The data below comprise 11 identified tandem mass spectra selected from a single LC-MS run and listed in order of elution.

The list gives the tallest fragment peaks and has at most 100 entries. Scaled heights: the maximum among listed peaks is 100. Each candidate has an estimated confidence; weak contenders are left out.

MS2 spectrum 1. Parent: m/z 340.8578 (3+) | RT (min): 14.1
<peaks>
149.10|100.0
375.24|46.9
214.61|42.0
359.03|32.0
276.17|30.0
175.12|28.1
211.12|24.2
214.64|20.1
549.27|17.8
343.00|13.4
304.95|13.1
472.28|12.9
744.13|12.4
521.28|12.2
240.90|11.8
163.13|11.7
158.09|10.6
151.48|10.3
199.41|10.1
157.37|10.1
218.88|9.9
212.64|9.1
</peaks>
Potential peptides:
  ARYTGPVTR 98%
Precursor error: +0.3 ppm
Explained intensity: 35%
Organism: Mycobacterium tuberculosis
Fragment assignments:
- 158.09: y1-NH3
- 175.12: y1
- 211.12: b2-NH3
- 276.17: y2
- 375.24: y3
- 521.28: a5
- 549.27: b5

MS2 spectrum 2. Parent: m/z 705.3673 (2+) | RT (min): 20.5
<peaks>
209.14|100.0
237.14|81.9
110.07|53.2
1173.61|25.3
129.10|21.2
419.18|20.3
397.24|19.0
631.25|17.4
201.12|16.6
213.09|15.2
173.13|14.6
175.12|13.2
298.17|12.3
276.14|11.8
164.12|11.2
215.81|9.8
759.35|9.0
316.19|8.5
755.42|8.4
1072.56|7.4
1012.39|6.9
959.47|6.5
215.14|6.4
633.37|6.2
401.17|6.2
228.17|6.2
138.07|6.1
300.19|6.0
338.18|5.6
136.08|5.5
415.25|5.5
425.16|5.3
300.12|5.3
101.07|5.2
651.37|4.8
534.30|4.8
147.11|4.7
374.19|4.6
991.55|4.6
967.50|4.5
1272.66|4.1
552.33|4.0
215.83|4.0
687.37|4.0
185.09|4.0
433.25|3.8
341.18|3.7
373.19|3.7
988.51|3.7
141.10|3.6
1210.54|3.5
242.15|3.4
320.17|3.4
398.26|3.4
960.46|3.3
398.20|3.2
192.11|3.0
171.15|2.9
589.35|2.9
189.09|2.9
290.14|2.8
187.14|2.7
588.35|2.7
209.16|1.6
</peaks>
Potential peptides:
  HVTLTVKPDPDST 99%
Precursor error: +0.2 ppm
Explained intensity: 70%
Organism: Mycobacterium tuberculosis
Fragment assignments:
- 110.07: imm. H
- 173.13: internal-VT-CO
- 185.09: internal-PD-CO
- 187.14: internal-TL-CO
- 189.09: y2-H2O
- 201.12: internal-VT
- 209.14: a2
- 213.09: internal-PD
- 215.14: internal-TL
- 228.17: internal-VK
- 237.14: b2
- 298.17: internal-TLT-H2O
- 300.12: internal-PDS
- 316.19: internal-TLT
- 320.17: b3-H2O
- 338.18: b3
- 401.17: y4-H2O
- 419.18: y4
- 425.16: internal-PDPD
- 433.25: b4-H2O
- 534.30: b5-H2O
- 631.25: y6
- 633.37: b6-H2O
- 651.37: b6
- 759.35: y7
- 959.47: y9
- 991.55: b9
- 1072.56: y10
- 1173.61: y11
- 1272.66: y12

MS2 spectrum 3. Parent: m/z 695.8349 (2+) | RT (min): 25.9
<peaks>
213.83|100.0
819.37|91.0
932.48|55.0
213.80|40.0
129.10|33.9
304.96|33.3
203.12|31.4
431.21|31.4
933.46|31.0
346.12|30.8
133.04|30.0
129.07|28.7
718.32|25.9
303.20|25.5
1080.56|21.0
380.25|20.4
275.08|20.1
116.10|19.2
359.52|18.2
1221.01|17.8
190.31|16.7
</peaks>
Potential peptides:
  AGGC[Carbamidomethyl]LITGNEDGVK 90%
Precursor error: -0.4 ppm
Explained intensity: 44%
Fragment assignments:
- 129.07: b2
- 129.10: y1-H2O
- 133.04: imm. C(cam)
- 275.08: internal-GGC[Carbamidomethyl]
- 303.20: y3
- 346.12: b4
- 819.37: y8
- 932.48: y9

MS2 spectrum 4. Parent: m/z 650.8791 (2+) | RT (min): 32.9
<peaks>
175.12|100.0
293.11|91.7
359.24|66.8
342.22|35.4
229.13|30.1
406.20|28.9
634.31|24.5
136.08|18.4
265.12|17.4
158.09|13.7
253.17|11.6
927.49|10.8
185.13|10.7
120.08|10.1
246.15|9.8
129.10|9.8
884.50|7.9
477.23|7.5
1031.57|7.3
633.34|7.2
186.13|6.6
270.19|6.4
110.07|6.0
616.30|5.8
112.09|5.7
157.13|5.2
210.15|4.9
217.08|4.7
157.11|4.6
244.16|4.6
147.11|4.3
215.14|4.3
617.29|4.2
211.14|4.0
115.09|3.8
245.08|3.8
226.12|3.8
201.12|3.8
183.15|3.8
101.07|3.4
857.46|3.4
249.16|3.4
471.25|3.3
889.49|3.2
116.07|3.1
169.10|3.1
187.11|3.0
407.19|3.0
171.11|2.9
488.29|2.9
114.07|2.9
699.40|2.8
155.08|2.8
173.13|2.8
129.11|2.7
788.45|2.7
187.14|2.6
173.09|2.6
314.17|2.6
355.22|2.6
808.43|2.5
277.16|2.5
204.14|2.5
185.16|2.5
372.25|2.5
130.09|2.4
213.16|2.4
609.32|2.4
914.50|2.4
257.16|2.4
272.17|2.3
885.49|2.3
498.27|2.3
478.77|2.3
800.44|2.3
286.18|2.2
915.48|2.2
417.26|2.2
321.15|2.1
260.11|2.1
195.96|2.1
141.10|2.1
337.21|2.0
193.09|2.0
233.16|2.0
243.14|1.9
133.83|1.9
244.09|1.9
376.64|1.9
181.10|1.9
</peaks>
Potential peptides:
  IRFPANTNLVR 98%
Precursor error: +1.9 ppm
Explained intensity: 25%
Organism: Mycobacterium tuberculosis
Fragment assignments:
- 112.09: imm. R-NH3
- 120.08: imm. F
- 129.11: imm. R
- 157.11: y1-H2O
- 158.09: y1-NH3
- 175.12: y1
- 253.17: b2-NH3
- 257.16: y2-NH3
- 270.19: b2
- 417.26: b3
- 699.40: b6
- 800.44: b7
- 884.50: y8
- 914.50: b8
- 1031.57: y9

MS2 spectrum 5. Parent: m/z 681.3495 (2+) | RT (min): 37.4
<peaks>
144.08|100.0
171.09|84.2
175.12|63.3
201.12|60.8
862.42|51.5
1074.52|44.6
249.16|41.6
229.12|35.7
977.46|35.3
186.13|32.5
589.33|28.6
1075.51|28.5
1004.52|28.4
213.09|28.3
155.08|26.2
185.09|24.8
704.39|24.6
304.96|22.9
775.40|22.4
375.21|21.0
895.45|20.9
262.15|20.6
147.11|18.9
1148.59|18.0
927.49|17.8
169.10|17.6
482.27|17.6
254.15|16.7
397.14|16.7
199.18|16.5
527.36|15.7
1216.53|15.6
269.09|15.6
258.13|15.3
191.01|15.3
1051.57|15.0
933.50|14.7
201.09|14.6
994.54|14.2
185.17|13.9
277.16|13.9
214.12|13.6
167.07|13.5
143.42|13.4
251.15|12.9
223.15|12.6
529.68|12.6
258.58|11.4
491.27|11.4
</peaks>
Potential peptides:
  DLEATQTELVSR 99%
Precursor error: +0.8 ppm
Explained intensity: 20%
Fragment assignments:
- 175.12: y1
- 201.12: a2
- 229.12: b2
- 262.15: y2
- 704.39: y6
- 933.50: y8
- 1004.52: y9

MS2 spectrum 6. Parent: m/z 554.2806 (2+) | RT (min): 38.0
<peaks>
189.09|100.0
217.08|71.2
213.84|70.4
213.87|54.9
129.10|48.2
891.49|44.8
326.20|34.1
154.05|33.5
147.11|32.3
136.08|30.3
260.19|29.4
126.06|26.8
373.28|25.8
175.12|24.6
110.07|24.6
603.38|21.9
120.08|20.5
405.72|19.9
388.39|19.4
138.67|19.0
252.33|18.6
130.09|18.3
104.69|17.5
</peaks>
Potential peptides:
  SEGC[Carbamidomethyl]AMVLLK 99%
Precursor error: +0.2 ppm
Explained intensity: 49%
Organism: Mycobacterium tuberculosis
Fragment assignments:
- 129.10: y1-H2O
- 130.09: y1-NH3
- 147.11: y1
- 189.09: a2
- 217.08: b2
- 260.19: y2
- 373.28: y3
- 603.38: y5
- 891.49: y8

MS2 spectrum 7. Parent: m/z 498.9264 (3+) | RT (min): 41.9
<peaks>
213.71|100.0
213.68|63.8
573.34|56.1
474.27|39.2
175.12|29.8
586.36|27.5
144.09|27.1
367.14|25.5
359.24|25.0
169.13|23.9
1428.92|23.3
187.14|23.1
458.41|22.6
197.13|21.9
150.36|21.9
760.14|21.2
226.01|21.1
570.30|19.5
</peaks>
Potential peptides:
  DNHVAAAGSVVDALR 90%
Precursor error: -0.9 ppm
Explained intensity: 30%
Organism: Mycobacterium tuberculosis
Fragment assignments:
- 175.12: y1
- 359.24: y3
- 367.14: b3
- 474.27: y4
- 573.34: y5

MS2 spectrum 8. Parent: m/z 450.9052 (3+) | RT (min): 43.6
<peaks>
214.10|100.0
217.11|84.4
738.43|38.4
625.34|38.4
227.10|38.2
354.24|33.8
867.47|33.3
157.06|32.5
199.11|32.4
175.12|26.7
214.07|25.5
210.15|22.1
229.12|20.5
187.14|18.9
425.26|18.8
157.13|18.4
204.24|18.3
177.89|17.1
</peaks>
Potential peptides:
  SDIAPELAEHLR 90%
Precursor error: -0.1 ppm
Explained intensity: 25%
Organism: Mycobacterium tuberculosis
Fragment assignments:
- 175.12: y1
- 425.26: y3
- 625.34: y5
- 738.43: y6
- 867.47: y7

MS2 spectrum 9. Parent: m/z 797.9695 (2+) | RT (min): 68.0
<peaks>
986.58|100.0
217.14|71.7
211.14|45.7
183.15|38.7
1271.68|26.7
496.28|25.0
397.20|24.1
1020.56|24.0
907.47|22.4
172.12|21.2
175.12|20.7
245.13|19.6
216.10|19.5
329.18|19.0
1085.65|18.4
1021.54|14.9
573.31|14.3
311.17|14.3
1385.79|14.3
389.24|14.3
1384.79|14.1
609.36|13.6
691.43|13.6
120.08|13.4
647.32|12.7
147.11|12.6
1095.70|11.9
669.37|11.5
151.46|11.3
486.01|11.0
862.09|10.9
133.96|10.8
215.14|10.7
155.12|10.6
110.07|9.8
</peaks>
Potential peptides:
  LPLGEVPGQVFIGLR 90%
Precursor error: +0.1 ppm
Explained intensity: 37%
Organism: Mycobacterium tuberculosis
Fragment assignments:
- 120.08: imm. F
- 175.12: y1
- 183.15: a2
- 211.14: b2
- 609.36: b6
- 986.58: y9
- 1085.65: y10
- 1384.79: y13
- 1385.79: y13 13C

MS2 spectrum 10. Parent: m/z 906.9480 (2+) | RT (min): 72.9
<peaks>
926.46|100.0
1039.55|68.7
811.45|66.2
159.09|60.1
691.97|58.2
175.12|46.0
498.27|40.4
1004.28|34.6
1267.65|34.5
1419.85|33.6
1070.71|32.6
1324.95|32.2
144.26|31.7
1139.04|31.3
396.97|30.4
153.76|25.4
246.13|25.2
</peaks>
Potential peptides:
  WSANSDLIDAIEHVSR 90%
Precursor error: +0.7 ppm
Explained intensity: 59%
Organism: Mycobacterium tuberculosis
Fragment assignments:
- 159.09: imm. W
- 175.12: y1
- 246.13: a2
- 498.27: y4
- 811.45: y7
- 926.46: y8
- 1039.55: y9
- 1267.65: y11

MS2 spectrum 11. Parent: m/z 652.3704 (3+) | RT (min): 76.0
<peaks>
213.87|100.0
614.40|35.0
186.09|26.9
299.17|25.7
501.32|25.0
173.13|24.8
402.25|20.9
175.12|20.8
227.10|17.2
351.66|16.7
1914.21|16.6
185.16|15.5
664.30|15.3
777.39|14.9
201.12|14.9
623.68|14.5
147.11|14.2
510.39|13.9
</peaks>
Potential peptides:
  ANLLTLSAPEMTVLVGGLR 90%
Precursor error: -1.4 ppm
Explained intensity: 36%
Organism: Mycobacterium tuberculosis
Fragment assignments:
- 175.12: y1
- 186.09: b2
- 299.17: b3
- 402.25: y4
- 501.32: y5
- 614.40: y6

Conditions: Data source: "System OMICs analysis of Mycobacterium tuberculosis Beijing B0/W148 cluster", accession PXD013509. Sample origin: Mycobacterium tuberculosis. Sample conditions: material: cells; medium: Middlebrook 7H9 with OADC; extract: whole-cell lysate, in-gel trypsin digest. For digestion, trypsin was used. MS instrument: Q Exactive.